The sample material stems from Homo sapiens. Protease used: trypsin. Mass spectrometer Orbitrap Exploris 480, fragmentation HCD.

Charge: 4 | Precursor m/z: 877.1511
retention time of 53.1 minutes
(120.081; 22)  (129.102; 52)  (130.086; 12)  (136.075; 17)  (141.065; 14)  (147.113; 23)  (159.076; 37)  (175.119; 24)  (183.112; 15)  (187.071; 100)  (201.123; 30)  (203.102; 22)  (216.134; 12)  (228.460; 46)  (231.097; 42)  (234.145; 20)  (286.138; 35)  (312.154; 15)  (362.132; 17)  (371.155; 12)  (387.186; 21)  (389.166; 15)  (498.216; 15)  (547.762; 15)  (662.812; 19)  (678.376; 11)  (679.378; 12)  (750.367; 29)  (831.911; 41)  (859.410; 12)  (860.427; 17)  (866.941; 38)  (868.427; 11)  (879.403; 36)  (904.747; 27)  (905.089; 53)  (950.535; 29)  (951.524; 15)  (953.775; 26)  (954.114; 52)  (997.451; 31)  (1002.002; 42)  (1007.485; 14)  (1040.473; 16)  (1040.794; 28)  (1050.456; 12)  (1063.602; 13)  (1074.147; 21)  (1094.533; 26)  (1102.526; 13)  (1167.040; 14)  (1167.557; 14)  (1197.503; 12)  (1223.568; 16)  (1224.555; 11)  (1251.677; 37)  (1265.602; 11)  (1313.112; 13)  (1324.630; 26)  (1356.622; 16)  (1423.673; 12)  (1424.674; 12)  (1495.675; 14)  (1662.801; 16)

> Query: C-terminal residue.
Lysine (K)

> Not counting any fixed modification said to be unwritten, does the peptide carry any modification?
Nope.

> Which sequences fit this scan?
GEVTEMFSYEESNPKDPAAVTESKEGTEASASK [0.99]

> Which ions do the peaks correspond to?
120.081 is F immonium; 129.102 is y1-H2O; 130.086 is y1-NH3; 136.075 is Y immonium; 147.113 is y1; 159.076 is a2; 183.112 is int. VT-H2O; 187.071 is b2; 201.123 is int. VT; 203.102 is int. TE-CO; 216.134 is y2-H2O; 231.097 is int. TE; 234.145 is y2; 286.138 is b3; 387.186 is b4; 389.166 is int. TEAS; 498.216 is b5-H2O; 547.762 is y11 2+; 662.812 is y13 2+; 750.367 is y8; 831.911 is y17 2+; 879.403 is y9; 904.747 is y26 3+; 905.089 is y26 3+ M+1; 953.775 is y27 3+; 954.114 is y27 3+ M+1; 997.451 is y28 3+; 1002.002 is y20 2+; 1007.485 is y10; 1040.473 is y29 3+; 1074.147 is y30 3+; 1094.533 is y11; 1102.526 is y22 2+; 1167.040 is y23 2+; 1197.503 is b22-H2O 2+; 1223.568 is y12; 1313.112 is y25 2+; 1324.630 is y13; 1356.622 is y26 2+; 1423.673 is y14; 1424.674 is y14 M+1; 1495.675 is y28 2+; 1662.801 is y17

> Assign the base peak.
It is b2 at m/z 187.071: the first 2 residues (GE), charge 1+.

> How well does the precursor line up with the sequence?
Since the calculated m/z is 877.1504, the error works out to +0.8 ppm.

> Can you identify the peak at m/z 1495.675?
m/z 1495.675 represents y28 2+, namely the last 28 residues (MFSYEESNPKDPAAVTESKEGTEASASK), charge 2+.

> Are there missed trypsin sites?
Yes, 2; the enzyme did not cut after K15 and K24.